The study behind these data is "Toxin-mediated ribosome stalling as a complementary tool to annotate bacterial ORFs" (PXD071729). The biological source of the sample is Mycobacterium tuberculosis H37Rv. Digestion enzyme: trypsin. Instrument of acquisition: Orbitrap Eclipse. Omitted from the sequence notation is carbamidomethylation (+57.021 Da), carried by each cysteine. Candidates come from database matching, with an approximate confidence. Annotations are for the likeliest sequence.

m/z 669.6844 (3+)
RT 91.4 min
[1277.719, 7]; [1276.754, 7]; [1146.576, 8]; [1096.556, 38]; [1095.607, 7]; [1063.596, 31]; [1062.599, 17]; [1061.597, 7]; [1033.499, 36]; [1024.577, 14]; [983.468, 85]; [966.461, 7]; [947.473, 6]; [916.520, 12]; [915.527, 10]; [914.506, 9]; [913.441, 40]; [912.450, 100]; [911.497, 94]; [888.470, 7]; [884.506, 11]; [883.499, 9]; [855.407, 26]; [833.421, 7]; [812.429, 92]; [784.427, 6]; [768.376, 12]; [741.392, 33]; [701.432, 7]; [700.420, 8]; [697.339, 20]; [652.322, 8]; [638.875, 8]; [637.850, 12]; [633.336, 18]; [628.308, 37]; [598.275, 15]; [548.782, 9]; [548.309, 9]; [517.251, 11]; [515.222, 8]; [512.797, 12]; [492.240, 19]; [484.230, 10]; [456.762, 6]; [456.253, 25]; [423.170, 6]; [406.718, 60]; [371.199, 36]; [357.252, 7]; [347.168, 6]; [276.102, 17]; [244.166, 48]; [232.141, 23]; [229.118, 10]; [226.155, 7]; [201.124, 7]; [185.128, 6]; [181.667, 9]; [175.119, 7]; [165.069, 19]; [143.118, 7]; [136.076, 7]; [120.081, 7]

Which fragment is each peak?
ion	m/z
y1 +R	175.119
y2 +G	232.141
y3 +D	347.168
y4 +H	484.230
y5 +N	598.275
y6 +V	697.339
y7 +A	768.376
y8 +S	855.407
y10 +AG	983.468
y10(2+)	492.240
y11 +I	1096.556
y11(2+)	548.782
b5	515.222
b6 +I	628.308
b7 +L	741.392
b7(2+)	371.199
b8 +A	812.429
b8(2+)	406.718
b9 +V	911.497
b9(2+)	456.253
b10 +I	1024.577
b10(2+)	512.797
b11 +A	1095.607
b11(2+)	548.309
a9	883.499
internal AI	185.128

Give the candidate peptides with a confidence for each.
RDGDAILAVIAGSAVNHDGR
Posterior probability: 99%
Other candidates: none found

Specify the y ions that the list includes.
y1, y2, y3, y4, y5, y6, y7, y8, y10 and y11.

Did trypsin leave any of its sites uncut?
The missed-cleavage count is 1, with no cut after R1.

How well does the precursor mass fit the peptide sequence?
Calculated m/z: 669.6837; error: +1.0 ppm.

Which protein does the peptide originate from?
Polyketide synthase Pks13 (pks13, I6X8D2), residues 368 to 387.